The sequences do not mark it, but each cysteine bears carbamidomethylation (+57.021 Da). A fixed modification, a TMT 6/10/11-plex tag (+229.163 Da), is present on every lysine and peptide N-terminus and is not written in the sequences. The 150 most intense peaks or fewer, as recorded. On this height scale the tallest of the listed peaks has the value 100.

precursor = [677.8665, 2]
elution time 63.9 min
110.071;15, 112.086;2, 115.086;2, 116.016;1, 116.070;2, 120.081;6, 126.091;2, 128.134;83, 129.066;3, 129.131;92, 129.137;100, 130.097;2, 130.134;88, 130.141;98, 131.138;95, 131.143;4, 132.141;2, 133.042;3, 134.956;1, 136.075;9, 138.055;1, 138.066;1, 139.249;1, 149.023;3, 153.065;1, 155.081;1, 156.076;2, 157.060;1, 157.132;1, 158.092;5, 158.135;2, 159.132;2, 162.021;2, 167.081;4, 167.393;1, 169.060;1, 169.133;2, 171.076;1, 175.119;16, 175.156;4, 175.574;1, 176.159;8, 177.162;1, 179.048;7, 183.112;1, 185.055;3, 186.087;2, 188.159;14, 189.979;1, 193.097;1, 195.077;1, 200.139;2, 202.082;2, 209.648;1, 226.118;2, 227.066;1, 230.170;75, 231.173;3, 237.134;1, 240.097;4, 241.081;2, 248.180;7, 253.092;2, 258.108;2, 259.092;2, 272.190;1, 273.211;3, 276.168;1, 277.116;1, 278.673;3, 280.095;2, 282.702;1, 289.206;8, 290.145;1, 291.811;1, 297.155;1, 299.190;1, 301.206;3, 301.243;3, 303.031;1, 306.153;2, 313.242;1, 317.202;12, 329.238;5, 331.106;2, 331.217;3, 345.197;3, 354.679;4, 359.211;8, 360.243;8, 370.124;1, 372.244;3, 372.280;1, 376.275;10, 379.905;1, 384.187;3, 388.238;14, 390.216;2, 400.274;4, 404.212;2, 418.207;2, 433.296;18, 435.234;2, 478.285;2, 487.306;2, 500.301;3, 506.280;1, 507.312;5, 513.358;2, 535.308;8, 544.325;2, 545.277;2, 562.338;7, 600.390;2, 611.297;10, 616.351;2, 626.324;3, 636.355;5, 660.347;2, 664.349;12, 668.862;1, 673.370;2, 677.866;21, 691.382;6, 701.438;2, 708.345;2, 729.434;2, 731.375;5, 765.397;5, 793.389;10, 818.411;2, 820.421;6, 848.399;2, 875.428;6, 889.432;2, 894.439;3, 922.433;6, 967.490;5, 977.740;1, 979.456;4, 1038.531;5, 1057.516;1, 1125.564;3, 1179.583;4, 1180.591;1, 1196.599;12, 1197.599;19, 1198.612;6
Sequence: SAFEEEGK - 99%
Elemental formula: C54[13C]8H97N11[15N]2O20
Mass error: +0.2 ppm
Share of listed intensity explained: 71%
Cleavages seen: 7 of 7
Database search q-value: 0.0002
Protein match: Rab3 GTPase-activating protein catalytic subunit (RAB3GAP1, Q15042)
Protein positions: 348-355
Observed mass: 1353.718 Da
Interpreted peaks: 120.081 = immonium F | 128.134 = tag reporter | 129.131 = tag reporter | 129.137 = tag reporter | 130.134 = tag reporter | 130.141 = tag reporter | 131.138 = tag reporter | 131.143 = tag reporter | 132.141 = tag reporter iso1 | 230.170 = whole tag | 231.173 = whole tag iso1 | 289.206 = a1 | 317.202 = b1 | 360.243 = a2 | 376.275 = y1 | 388.238 = b2 | 433.296 = y2 | 507.312 = a3 | 535.308 = b3 | 544.325 = y3-H2O | 562.338 = y3 | 636.355 = a4 | 664.349 = b4 | 668.862 = precursor-H2O++ | 673.370 = y4-H2O | 677.866 = precursor++ | 691.382 = y4 | 765.397 = a5 | 793.389 = b5 | 820.421 = y5 | 894.439 = a6 | 922.433 = b6 | 967.490 = y6 | 979.456 = b7 | 1038.531 = y7
Likely interfering peptide: VALSEPQPER [z=2] - 175.119 = y1 | 400.274 = b2 | 513.358 = b3 | 600.390 = b4 | 626.324 = y5 | 729.434 = b5

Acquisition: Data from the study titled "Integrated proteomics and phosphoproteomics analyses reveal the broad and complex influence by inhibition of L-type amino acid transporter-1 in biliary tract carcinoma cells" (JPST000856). Sample from Homo sapiens. The sample: strain: KKU-213; material: biliary tract cancer cells; extract: whole proteome. Digested with trypsin. Acquisition was done on Q Exactive.